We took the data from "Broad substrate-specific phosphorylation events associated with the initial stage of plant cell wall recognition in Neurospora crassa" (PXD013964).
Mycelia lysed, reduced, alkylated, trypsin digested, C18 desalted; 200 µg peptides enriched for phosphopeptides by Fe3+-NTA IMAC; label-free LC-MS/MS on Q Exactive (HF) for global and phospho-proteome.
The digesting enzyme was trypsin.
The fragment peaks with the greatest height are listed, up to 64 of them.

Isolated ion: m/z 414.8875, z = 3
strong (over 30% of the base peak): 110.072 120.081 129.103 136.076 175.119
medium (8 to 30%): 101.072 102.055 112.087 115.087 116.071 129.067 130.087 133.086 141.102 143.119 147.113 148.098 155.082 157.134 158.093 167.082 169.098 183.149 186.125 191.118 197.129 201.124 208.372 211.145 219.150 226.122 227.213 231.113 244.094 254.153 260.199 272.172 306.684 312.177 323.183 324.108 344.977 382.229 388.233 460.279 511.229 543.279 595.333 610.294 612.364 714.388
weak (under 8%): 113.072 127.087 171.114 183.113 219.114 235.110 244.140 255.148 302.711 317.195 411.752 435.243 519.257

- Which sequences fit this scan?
  RS(ph)PPLPSRPR
Match confidence: 99%

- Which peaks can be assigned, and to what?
  y1 175.119, y2 272.172, y5 612.364, y5++ 306.684, y7++ 411.752, y8++ 460.279, b2 324.108, y1-NH3 158.093, y2-NH3 255.148, y5-NH3 595.333, b3-H3PO4 323.183, parent-H3PO4+++ 382.229, imm R-NH3 112.087

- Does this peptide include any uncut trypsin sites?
  Missed after R1; count 1.